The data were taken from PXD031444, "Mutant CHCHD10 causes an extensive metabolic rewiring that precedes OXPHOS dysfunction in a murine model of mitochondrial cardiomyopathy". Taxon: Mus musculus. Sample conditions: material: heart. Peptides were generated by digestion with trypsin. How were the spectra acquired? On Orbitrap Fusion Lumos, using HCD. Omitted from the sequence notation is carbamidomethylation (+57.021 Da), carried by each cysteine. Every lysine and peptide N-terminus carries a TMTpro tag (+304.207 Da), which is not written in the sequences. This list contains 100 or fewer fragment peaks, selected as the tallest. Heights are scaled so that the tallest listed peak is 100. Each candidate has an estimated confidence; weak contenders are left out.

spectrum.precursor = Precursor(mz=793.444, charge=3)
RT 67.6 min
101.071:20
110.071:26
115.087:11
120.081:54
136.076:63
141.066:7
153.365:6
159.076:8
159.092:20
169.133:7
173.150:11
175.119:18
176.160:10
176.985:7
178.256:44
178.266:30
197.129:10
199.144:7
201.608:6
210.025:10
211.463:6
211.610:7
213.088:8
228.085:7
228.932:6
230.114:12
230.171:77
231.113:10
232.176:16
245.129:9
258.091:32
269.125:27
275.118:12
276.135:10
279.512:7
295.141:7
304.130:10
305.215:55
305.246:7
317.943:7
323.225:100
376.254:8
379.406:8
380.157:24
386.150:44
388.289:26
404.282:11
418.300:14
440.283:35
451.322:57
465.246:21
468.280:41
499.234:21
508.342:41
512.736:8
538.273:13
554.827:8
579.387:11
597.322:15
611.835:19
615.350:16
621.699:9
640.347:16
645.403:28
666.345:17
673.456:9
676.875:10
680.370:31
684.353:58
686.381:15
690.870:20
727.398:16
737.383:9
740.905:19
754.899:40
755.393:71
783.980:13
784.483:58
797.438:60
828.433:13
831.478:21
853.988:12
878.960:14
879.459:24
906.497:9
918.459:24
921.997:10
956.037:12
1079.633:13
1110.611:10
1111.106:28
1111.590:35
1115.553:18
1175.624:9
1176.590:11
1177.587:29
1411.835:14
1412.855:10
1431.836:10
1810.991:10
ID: YFAGWADKWHGK [firm, 99%]
Chemical formula: C96[13C]21H167N21[15N]6O25; Source protein: Aldehyde dehydrogenase X, mitochondrial (Aldh1b1, Q9CZS1); Protein positions: 150-161; Protein's organism: Mus musculus; Order not fixed by the main ion series: G4-D7
Fragment assignments:
- 110.071: H immonium
- 120.081: F immonium
- 136.076: Y immonium
- 159.092: W immonium
- 276.135: internal-FAG
- 305.215: tag ion
- 440.283: a1
- 451.322: y1
- 468.280: b1
- 508.342: y2
- 615.350: b2
- 645.403: y3
- 686.381: b3
- 831.478: y4
- 956.037: y11(2+)
- 1115.553: b7
- 1431.836: y7-18